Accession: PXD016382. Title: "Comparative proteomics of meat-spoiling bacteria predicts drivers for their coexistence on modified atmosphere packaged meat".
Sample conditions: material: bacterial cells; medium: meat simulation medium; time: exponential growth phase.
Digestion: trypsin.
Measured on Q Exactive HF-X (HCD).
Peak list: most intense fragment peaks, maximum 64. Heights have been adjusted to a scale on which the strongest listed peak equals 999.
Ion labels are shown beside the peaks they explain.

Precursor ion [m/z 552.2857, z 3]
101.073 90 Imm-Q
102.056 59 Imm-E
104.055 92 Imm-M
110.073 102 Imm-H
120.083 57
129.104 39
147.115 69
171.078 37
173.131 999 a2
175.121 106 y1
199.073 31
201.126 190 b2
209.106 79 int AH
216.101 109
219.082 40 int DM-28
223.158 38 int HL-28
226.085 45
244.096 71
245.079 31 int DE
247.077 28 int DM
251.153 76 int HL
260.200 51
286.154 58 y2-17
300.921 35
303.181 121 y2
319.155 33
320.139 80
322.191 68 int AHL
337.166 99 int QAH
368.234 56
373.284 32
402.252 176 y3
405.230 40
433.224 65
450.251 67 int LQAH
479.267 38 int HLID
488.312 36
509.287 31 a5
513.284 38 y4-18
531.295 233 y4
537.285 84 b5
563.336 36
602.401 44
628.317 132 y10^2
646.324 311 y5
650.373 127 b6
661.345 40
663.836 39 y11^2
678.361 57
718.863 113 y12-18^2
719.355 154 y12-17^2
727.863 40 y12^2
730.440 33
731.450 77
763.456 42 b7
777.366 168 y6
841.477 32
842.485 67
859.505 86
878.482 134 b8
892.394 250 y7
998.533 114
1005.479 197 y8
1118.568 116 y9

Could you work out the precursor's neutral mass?
1653.835 Da = 3 × (m/z − 1.00728).

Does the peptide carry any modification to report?
No, there is none to report.

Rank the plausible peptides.
SLQAHLIDMDEVQR - 0.99

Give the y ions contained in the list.
y1, y2, y3, y4, y5, y6, y7, y8, y9, y10, y11 and y12.